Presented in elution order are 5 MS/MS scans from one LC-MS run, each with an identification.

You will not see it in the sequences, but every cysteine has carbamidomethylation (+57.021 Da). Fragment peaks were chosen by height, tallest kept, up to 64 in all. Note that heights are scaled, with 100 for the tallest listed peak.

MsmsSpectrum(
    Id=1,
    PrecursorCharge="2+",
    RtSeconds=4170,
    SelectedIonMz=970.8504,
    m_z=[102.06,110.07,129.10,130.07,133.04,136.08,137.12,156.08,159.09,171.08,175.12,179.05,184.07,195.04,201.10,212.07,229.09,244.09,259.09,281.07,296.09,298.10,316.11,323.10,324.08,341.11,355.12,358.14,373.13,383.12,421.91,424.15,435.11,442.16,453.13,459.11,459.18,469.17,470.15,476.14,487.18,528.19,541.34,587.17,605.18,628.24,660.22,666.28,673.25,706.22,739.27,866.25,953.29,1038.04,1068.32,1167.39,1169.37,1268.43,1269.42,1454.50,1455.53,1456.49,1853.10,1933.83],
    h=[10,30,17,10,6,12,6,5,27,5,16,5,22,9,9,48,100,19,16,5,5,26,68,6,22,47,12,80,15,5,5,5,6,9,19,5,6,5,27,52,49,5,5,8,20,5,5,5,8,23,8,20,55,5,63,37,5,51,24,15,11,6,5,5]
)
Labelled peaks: 179.05 y(1) | 316.11 y(2) | 476.14 y(3) | 605.18 y(4) | 706.22 y(5) | 866.25 y(6) | 953.29 y(7) | 1068.32 y(8) | 1167.39 y(9) | 1268.43 y(10) | 1454.50 y(11) | 229.09 b(2) | 358.14 b(3) | 487.18 b(4) | 673.25 b(5) | 298.10 y(2)-H2O | 587.17 y(4)-H2O | 212.07 b(2)-NH3 | 341.11 b(3)-NH3 | 469.17 b(4)-H2O | 470.15 b(4)-NH3 | 201.10 a(2) | 244.09 NE internal | 259.09 EE internal | 355.12 NEE-H2O internal | 373.13 NEE internal | 102.06 immonium E | 110.07 immonium H | 133.04 immonium C(cam) | 159.09 immonium W
Peptide: NNEEWTVDSCTECHC
Probability: 0.99
Theoretical neutral mass: 1939.6771 Da
Share of listed intensity explained: 77%
Cleavages seen: 13 of 14

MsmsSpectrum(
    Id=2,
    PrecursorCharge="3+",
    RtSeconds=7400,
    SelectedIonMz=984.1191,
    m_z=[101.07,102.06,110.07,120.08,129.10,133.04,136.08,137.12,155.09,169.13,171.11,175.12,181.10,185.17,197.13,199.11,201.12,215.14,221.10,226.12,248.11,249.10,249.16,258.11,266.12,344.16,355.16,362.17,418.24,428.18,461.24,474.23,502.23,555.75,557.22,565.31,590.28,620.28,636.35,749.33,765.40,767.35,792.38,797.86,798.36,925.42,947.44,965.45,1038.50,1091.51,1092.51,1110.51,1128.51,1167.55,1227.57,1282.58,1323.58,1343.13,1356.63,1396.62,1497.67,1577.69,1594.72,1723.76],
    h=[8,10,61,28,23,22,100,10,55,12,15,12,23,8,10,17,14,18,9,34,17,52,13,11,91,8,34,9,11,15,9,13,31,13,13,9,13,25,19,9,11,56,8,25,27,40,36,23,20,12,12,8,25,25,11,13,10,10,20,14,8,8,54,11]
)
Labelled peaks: 418.24 y(3) | 565.31 y(4) | 636.35 y(5) | 765.40 y(6) | 925.42 y(7) | 1038.50 y(8) | 1167.55 y(9) | 1282.58 y(10) | 1396.62 y(11) | 1497.67 y(12) | 749.33 y(12)^2 | 1594.72 y(13) | 797.86 y(13)^2 | 1723.76 y(14) | 1092.51 y(18)^2 | 1343.13 y(22)^2 | 266.12 b(2) | 620.28 b(5) | 767.35 b(6) | 965.45 b(8) | 1128.51 b(9) | 1227.57 b(10) | 1356.63 b(11) | 1577.69 y(13)-NH3 | 248.11 b(2)-H2O | 249.10 b(2)-NH3 | 947.44 b(8)-H2O | 474.23 b(8)-H2O^2 | 1110.51 b(9)-H2O | 555.75 b(9)-H2O^2 | 171.11 PT-CO internal | 181.10 PT-H2O internal | 199.11 PT internal | 226.12 QP internal | 258.11 QE internal | 355.16 PQE internal | 362.17 PTY internal | 428.18 PTND internal | 461.24 PTYV internal | 502.23 PQEF internal | 557.22 PTNDE internal | 590.28 PTYVE internal | 101.07 immonium Q | 102.06 immonium E | 110.07 immonium H | 120.08 immonium F | 133.04 immonium C(cam) | 136.08 immonium Y | 798.36 y(13)^2+i
Peptide: HQPQEFPTYVEPTNDEICEAFRKD
Probability: 0.99
Theoretical neutral mass: 2949.3239 Da
Share of listed intensity explained: 84%
Cleavages seen: 17 of 23

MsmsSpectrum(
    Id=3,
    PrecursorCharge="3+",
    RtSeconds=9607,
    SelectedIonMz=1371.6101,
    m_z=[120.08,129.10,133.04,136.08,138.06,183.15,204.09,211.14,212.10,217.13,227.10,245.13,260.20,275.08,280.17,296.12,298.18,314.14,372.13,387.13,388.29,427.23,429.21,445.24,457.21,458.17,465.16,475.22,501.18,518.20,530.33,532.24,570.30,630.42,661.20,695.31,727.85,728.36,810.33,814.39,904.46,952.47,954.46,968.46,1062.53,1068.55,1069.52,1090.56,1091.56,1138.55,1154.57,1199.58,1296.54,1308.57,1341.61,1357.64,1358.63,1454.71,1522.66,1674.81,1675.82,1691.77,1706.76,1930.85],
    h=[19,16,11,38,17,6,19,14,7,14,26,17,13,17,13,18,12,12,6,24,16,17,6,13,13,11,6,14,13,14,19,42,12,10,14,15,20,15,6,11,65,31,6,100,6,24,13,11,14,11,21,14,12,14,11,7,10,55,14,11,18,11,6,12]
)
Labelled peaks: 260.20 y(2) | 388.29 y(3) | 630.42 y(5) | 1068.55 y(8) | 1199.58 y(9) | 1357.64 y(11) | 1454.71 y(12) | 727.85 y(12)^2 | 245.13 b(2) | 445.24 b(4) | 129.10 y(1)-H2O | 427.23 b(4)-H2O | 1062.53 b(10)-H2O | 217.13 a(2) | 280.17 PLS-H2O internal | 298.18 PLS internal | 372.13 PNC internal | 387.13 PEC internal | 458.17 CAPE internal | 501.18 PECN internal | 120.08 immonium F | 133.04 immonium C(cam) | 136.08 immonium Y | 1358.63 y(11)+i
Peptide: FPLSIYGQSSPNCAPECNCPESYPSAMYCDELKLK
Probability: 0.90
Theoretical neutral mass: 4111.7770 Da
Share of listed intensity explained: 36%
Cleavages seen: 9 of 34

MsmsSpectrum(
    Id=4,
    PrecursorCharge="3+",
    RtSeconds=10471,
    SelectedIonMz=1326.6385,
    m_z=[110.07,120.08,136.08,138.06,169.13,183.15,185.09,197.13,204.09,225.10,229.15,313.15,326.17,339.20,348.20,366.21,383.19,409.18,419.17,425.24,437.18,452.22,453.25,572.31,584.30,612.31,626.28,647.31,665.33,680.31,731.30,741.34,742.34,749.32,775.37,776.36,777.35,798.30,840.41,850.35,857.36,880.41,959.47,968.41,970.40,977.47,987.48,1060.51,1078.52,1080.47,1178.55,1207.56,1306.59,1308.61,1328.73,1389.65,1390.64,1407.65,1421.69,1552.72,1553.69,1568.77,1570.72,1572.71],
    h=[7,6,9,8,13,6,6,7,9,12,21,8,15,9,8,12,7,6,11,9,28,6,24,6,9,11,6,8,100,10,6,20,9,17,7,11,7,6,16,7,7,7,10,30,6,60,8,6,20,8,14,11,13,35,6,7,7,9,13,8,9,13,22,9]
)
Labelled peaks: 229.15 y(2) | 366.21 y(3) | 453.25 y(4) | 665.33 y(6) | 880.41 y(8) | 977.47 y(9) | 1078.52 y(10) | 1207.56 y(11) | 1308.61 y(12) | 1421.69 y(13) | 1568.77 y(14) | 680.31 b(6) | 968.41 b(8) | 1178.55 b(10) | 1306.59 b(11) | 1407.65 b(12) | 1570.72 b(13) | 348.20 y(3)-H2O | 647.31 y(6)-H2O | 775.37 y(7)-H2O | 776.36 y(7)-NH3 | 959.47 y(9)-H2O | 1060.51 y(10)-H2O | 1389.65 b(12)-H2O | 1390.64 b(12)-NH3 | 1552.72 b(13)-H2O | 1553.69 b(13)-NH3 | 777.35 b(13)-NH3^2 | 169.13 PV-CO internal | 185.09 PS internal | 197.13 PV internal | 225.10 SH internal | 313.15 PSQ internal | 326.17 PVE internal | 339.20 QPL internal | 383.19 GPVE internal | 425.24 PVEV internal | 437.18 PN[Deamidated]SH internal | 572.31 PVEVF internal | 110.07 immonium H | 120.08 immonium F | 136.08 immonium Y
Peptide: GIGEWHCQPLQTYPSSSGPVEVFITETPSQPN[Deamidated]SHPI
Probability: 0.90
Theoretical neutral mass: 3976.8578 Da
Share of listed intensity explained: 76%
Cleavages seen: 17 of 35

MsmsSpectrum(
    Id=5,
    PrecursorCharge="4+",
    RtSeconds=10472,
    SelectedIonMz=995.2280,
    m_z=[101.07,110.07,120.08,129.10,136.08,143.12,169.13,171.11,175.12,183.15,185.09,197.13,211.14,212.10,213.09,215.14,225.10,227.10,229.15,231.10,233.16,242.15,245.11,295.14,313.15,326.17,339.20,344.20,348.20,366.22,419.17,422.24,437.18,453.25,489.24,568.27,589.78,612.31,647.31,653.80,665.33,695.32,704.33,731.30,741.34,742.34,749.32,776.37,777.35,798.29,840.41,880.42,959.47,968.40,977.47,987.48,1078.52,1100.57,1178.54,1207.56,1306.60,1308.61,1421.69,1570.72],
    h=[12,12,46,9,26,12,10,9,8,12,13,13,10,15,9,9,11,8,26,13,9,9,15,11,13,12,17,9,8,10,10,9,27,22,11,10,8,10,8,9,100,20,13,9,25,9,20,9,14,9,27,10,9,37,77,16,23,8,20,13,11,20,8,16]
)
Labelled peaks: 229.15 y(2) | 366.22 y(3) | 453.25 y(4) | 568.27 y(5) | 665.33 y(6) | 880.42 y(8) | 977.47 y(9) | 489.24 y(9)^2 | 1078.52 y(10) | 1207.56 y(11) | 1308.61 y(12) | 1421.69 y(13) | 171.11 b(2) | 968.40 b(8) | 1178.54 b(10) | 589.78 b(10)^2 | 1306.60 b(11) | 653.80 b(11)^2 | 704.33 b(12)^2 | 1570.72 b(13) | 211.14 y(2)-H2O | 348.20 y(3)-H2O | 647.31 y(6)-H2O | 695.32 b(12)-H2O^2 | 143.12 a(2) | 169.13 PV-CO internal | 185.09 PS internal | 197.13 PV internal | 213.09 PN[Deamidated] internal | 215.14 IT internal | 225.10 SH internal | 231.10 TE internal | 242.15 LQ internal | 295.14 PSQ-H2O internal | 313.15 PSQ internal | 326.17 PVE internal | 339.20 QPL internal | 437.18 PN[Deamidated]SH internal | 101.07 immonium Q | 110.07 immonium H | 120.08 immonium F | 136.08 immonium Y
Peptide: GIGEWHCQPLQTYPSSSGPVEVFITETPSQPN[Deamidated]SHPI
Probability: 0.90
Theoretical neutral mass: 3976.8578 Da
Share of listed intensity explained: 74%
Cleavages seen: 17 of 35

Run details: This one is from Homo sapiens. Conditions of this sample: material: breast tumour tissue (FFPE) spiked with super-SILAC mix. Fragment ions were generated by HCD.